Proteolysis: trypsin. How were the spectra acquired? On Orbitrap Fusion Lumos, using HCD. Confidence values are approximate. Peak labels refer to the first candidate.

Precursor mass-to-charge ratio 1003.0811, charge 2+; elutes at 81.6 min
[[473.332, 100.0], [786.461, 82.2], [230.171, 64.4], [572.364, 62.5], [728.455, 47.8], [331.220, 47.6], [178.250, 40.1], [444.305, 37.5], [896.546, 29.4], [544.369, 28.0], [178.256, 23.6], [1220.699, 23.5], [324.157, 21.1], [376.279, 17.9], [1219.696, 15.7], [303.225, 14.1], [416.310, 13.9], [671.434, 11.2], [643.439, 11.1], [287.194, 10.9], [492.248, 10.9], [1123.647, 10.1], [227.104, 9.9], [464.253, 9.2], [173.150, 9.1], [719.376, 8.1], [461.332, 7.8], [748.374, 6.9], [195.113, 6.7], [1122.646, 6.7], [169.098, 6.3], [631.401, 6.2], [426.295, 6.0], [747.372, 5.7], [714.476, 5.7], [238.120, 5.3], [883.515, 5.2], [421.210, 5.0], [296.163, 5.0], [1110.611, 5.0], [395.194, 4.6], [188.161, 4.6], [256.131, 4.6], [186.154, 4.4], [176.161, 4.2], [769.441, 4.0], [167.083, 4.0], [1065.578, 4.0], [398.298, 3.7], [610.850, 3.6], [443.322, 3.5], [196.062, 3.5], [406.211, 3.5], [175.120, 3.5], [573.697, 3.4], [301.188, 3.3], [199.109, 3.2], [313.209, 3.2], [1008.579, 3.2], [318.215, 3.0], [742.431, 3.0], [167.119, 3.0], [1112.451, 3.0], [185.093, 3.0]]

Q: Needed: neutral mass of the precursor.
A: 2004.148 Da, the result of (m/z minus 1.00728) times 2.

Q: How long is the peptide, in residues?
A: The peptide is 15 residues long.

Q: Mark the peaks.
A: 167.083 (internal PS-18); 167.119 (internal PP-28); 169.098 (internal PA); 185.093 (internal PS); 195.113 (internal PP); 199.109 (internal PE-28); 227.104 (internal PE); 230.171 (whole tag); 238.120 (internal APS-18); 256.131 (internal APS); 303.225 (a1); 324.157 (internal PPE); 331.220 (b1); 376.279 (y1); 395.194 (internal PEPA); 416.310 (a2); 421.210 (internal PPEP); 426.295 (b2-18); 444.305 (b2); 473.332 (y2); 492.248 (internal PPEPA); 544.369 (y3); 572.364 (b3); 631.401 (y4); 643.439 (a4); 671.434 (b4); 728.455 (y5); 769.441 (b5-17); 786.461 (b5); 883.515 (b6); 896.546 (y7); 1122.646 (y9); 1219.696 (y10); 1220.699 (y10 13C)

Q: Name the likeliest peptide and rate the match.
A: (+229.16)-TIQVDPPEPAPSAPK(+229.16) - confident, 99%

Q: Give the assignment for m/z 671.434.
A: The annotation at m/z 671.434 is b4, which stands for the first 4 residues (TIQV), charge 1+.

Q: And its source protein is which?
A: Nitrate reductase (napA, B8G227), residues 29 to 43.

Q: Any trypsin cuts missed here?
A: No.